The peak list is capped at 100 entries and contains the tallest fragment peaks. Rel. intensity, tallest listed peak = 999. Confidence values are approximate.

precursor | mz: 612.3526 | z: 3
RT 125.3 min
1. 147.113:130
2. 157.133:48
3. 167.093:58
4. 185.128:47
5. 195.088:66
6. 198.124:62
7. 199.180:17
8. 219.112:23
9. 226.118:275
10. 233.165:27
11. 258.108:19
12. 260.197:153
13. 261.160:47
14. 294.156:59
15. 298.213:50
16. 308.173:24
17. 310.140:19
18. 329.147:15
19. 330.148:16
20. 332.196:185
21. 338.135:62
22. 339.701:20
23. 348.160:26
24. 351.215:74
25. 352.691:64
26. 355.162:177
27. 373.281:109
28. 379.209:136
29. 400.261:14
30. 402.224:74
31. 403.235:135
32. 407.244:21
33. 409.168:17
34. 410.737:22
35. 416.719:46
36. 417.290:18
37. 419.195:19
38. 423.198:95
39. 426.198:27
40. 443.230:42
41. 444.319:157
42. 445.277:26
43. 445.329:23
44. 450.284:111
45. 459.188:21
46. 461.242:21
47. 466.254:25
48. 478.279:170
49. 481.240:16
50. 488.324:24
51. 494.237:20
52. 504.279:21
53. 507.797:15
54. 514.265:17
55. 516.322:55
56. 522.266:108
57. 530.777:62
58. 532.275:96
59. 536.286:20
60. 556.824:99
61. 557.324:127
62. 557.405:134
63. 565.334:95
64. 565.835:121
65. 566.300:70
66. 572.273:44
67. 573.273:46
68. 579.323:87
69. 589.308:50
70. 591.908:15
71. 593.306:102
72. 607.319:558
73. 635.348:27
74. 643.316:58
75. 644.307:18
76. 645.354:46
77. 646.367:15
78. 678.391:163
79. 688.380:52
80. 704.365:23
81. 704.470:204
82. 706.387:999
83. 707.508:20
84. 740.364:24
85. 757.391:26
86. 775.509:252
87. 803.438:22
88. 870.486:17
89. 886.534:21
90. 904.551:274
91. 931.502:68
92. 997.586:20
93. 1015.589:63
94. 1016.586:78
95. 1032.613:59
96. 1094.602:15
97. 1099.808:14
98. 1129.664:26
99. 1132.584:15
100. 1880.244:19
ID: AIGHVEVPQEAFLAILK (confidence 99%)
Modified residues: none; Elemental formula: C86H139N21O23; Calculated mass: 1834.0353 Da; Protein: Elongation factor 4 (lepA, P60930); Protein's organism: Bdellovibrio bacteriovorus; Observed mass: 1834.036 Da; Order not shown by the fragments: A1-I2, G3-H4
Labelled peaks:
- 147.11: y1
- 157.13: a2
- 167.09: GH-CO internal
- 185.13: b2
- 195.09: GH internal
- 198.12: PQ-CO internal
- 219.11: AF internal
- 226.12: PQ internal
- 233.17: FL-CO internal
- 258.11: QE internal
- 260.20: y2
- 261.16: FL internal
- 294.16: GHV internal
- 298.21: LAI internal
- 308.17: IGH internal
- 329.15: QEA internal
- 332.20: AFL internal
- 351.22: a4
- 355.16: PQE internal
- 373.28: y3
- 379.21: b4
- 402.22: b8++
- 403.24: AFLA internal
- 407.24: IGHV internal
- 423.20: GHVE internal
- 426.20: PQEA internal
- 444.32: y4
- 450.28: a5
- 461.24: EAFL internal
- 466.25: b9++
- 478.28: b5
- 522.27: b10-NH3++
- 530.78: b10++
- 556.82: y10-NH3++
- 557.32: y10-NH3++ M+1
- 557.41: y5
- 565.33: y10++
- 565.84: y10++ M+1
- 566.30: b11++
- 579.32: a6
- 589.31: b6-H2O
- 607.32: b6
- 678.39: a7
- 688.38: b7-H2O
- 704.47: y6
- 706.39: b7
- 775.51: y7
- 803.44: b8
- 886.53: y8-H2O
- 904.55: y8
- 931.50: b9
- 1015.59: y9-NH3
- 1016.59: y9-NH3 M+1
- 1032.61: y9
- 1129.66: y10

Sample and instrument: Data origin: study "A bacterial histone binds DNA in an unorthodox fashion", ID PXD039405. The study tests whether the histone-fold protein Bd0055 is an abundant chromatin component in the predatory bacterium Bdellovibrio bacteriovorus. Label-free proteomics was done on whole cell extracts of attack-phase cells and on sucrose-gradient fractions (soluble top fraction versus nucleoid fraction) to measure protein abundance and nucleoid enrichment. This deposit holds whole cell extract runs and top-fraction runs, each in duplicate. Recorded for this sample: organism: Bdellovibrio bacteriovorus; material: cells; extract: whole cell extract; method: Q Exactive, HCD, 120 min gradient. The proteins had been digested by trypsin. Fragmentation was carried out by HCD.